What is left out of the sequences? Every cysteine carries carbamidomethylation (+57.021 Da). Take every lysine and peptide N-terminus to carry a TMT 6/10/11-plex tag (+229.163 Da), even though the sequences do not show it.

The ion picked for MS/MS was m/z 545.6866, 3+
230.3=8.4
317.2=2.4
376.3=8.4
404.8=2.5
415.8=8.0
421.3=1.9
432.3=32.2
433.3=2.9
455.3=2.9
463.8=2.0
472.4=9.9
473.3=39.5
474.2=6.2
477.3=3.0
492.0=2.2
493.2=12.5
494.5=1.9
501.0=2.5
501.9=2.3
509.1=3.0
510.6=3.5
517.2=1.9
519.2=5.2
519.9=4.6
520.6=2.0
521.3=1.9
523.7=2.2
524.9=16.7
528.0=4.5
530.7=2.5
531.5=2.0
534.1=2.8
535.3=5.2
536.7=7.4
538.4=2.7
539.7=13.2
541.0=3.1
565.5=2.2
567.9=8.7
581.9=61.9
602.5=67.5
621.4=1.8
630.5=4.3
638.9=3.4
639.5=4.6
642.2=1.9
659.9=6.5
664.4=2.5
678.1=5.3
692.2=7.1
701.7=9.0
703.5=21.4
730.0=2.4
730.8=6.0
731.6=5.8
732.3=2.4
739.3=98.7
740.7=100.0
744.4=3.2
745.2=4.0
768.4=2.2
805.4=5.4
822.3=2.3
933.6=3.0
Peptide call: SDLFLKPK - confident
Calculated mass: 1634.0376 Da; Backbone bonds with an ion: 6 of 7; Protein: Regulator of G-protein signaling 10 (Rgs10, Q9CQE5); Measured neutral mass: 1634.038 Da
Fragment annotation: {"602.5": "y6++", "581.9": "b6++", "473.3": "y2", "432.3": "b2", "539.7": "parent-H2O+++", "472.4": "y4++", "376.3": "y1", "692.2": "b4", "659.9": "y7++", "474.2": "y2 M+1", "805.4": "b5", "630.5": "b7++", "433.3": "b2 M+1", "317.2": "b1"}

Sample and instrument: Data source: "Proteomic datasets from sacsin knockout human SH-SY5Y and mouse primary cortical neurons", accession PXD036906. The sample derives from Mus musculus. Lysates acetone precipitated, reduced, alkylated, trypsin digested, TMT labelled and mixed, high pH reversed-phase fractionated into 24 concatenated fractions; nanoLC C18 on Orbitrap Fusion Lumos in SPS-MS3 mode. Cleavage enzyme: trypsin. Fragmentation used: CID. Fragment tolerance: 0.5 m/z.